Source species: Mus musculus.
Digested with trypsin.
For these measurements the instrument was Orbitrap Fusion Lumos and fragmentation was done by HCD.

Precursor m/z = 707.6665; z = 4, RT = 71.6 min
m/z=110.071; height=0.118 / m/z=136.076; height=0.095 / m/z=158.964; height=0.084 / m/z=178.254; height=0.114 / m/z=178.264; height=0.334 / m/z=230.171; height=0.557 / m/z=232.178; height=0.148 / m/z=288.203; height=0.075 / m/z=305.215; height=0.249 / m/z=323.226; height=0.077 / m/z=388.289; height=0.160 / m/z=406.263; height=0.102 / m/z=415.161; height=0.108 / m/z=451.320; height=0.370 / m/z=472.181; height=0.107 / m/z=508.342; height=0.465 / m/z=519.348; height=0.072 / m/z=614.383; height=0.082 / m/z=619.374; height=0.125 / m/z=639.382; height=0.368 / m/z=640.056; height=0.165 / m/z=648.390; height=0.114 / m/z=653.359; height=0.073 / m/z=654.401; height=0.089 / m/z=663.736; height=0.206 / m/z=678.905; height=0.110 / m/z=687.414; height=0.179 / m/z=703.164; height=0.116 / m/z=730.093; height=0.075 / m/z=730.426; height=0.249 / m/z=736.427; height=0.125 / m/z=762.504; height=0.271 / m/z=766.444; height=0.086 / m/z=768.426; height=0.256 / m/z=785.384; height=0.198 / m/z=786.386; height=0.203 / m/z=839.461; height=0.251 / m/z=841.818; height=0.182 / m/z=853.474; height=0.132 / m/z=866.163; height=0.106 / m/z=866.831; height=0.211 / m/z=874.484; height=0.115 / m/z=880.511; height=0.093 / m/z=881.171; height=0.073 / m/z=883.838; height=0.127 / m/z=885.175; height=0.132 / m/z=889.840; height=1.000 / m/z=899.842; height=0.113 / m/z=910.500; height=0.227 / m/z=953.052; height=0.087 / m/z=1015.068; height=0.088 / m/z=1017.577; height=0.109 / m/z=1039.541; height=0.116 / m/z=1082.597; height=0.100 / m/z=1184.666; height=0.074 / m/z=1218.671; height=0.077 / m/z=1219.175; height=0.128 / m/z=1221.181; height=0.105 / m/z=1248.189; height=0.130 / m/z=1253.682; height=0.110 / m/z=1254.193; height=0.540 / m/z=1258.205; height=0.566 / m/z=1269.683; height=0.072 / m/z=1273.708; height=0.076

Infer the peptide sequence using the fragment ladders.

The precursor m/z of 707.6665 at charge 4+ translates to a neutral mass of 2826.637 Da.

y series (read from the C-terminus; start 19.018, water plus a proton):
y1 451.320: +432.302 = K(+304.21)
y2 508.342: +57.022 = G
y3 639.382: +131.040 = M
y4 768.426: +129.044 = E
y5 839.461: +71.035 = A
y6 910.500: +71.039 = A
y7 1039.541: +129.041 = E
From the end of the y ladder to the whole peptide (MH+): 1788.10 = a stretch that the mass alone does not identify

With a proton (1.007) as the starting point, the b ladder from the N-terminus reads:
b1 406.263: +405.256 = T with the terminal +304.21
b2 519.348: +113.085 = L/I
b3 648.390: +129.042 = E

Joining the ladders at b 648.390 and y 1039.541: 1140.72 = a stretch that the mass alone does not identify

The steps fix [TMTpro]-TLE<gap 1140.72>EAAEMGK[TMTpro], where a mass stands for residues that they leave open. Leu and Ile weigh the same, so both are written L.

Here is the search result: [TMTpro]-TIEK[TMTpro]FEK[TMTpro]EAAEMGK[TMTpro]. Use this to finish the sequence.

1140.72 = K[TMTpro]FEK[TMTpro] (calculated 1140.715)
Peptide mass: 2826.631 Da (calculated).

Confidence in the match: 99%
Fragment annotation:
- 451.32: y1
- 508.34: y2
- 639.38: y3
- 768.43: y4
- 839.46: y5
- 910.50: y6
- 1039.54: y7
- 736.43: y8 2+
- 874.48: y10 2+
- 406.26: b1
- 519.35: b2
- 648.39: b3
- 614.38: b5 2+
- 678.91: b6 2+
- 640.06: b8 3+
- 663.74: b9 3+
- 687.41: b10 3+
- 730.43: b11 3+
- 703.16: p-H2O 4+
- 305.22: tag ion